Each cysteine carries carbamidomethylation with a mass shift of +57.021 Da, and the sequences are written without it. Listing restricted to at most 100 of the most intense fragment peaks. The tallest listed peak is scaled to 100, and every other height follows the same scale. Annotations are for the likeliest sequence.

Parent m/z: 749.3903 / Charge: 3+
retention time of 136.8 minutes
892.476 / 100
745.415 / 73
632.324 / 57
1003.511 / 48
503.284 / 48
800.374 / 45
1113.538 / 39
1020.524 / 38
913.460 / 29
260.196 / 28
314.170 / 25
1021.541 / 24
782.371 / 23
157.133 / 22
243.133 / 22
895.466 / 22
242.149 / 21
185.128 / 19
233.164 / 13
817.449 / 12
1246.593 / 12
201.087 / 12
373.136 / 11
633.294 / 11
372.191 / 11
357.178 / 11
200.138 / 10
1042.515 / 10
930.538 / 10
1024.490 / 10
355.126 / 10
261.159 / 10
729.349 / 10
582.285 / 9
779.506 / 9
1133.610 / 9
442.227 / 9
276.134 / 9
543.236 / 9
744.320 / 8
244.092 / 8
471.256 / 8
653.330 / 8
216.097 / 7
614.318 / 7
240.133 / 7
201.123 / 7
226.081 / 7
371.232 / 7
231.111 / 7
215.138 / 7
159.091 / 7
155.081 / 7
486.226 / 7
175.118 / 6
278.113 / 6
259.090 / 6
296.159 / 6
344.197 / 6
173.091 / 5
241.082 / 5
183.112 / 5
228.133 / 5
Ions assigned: 260.196 [y_2 +IK]; 503.284 [y_4 +NE]; 632.324 [y_5 +E]; 745.415 [y_6 +L]; 892.476 [y_7 +F]; 1020.524 [y_8 +Q]; 1133.610 [y_9 +L]; 372.191 [b_3 +EKN]; 471.256 [b_4 +V]; 729.349 [b_6 +EE]; 800.374 [b_7 +A]; 913.460 [b_8 +I]; 1042.515 [b_9 +E]; 1113.538 [b_10 +A]; 371.232 [y_3-H2O]; 614.318 [y_5-H2O]; 1003.511 [y_8-NH3]; 240.133 [b_2-H2O]; 582.285 [b_5-H2O]; 782.371 [b_7-H2O]; 895.466 [b_8-H2O]; 1024.490 [b_9-H2O]; 344.197 [a_3]; 157.133 [int(AI-CO)]; 173.091 [int(EA-CO)]; 185.128 [int(AI)]; 201.087 [int(EA)]; 215.138 [int(IE-CO)]; 216.097 [int(EN-CO)]; 226.081 [int(EN-H2O)]; 233.164 [int(FL-CO)]; 241.082 [int(EE-H2O)]; 242.149 [int(LQ)]; 243.133 [int(IE)]; 244.092 [int(EN)]; 259.090 [int(EE)]; 261.159 [int(FL)]; 276.134 [int(QF)]; 296.159 [int(EAI-H2O)]; 314.170 [int(EAI)]; 355.126 [int(ENE-H2O)]; 357.178 [int(LEN)]; 373.136 [int(ENE)]; 442.227 [int(EALQ)]
Top hit: EKNVEEAIEALQFLENEIK 99%
PTMs: none
Calculated mass: 2245.1478 Da
Intensity explained: 84%
Bonds covered: 13 of 18
Precursor neutral mass: 2245.149 Da
Order not shown by the fragments: E1-N3, N16-E17, I18-K19

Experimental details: The sample originates from Glycine max. Conditions of this sample: material: leaf; setting: growth chamber, vermiculite; time: 28 days after planting. Proteins were digested with trypsin. For these measurements the instrument was Q Exactive HF.